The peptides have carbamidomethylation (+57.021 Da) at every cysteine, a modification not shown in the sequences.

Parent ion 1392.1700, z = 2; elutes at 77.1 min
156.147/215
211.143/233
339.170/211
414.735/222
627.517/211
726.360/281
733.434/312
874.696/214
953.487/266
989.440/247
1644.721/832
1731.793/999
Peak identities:
211.143  internal PL
726.360  b7
953.487  b9
989.440  y9
1644.721  y15
1731.793  y16
Best candidate: ASEDPLLNLVSPLGCEVDVEEGDLGR
Conf.: toss-up, 60%

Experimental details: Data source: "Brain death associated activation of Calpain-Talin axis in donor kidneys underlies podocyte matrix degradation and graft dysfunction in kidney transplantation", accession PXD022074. The sample was sourced from Homo sapiens. The sample: run type: fraction series; material: kidney cortex biopsy, pooled; fraction: gel slice 13. The digest was prepared with trypsin. These spectra were measured on Q Exactive HF.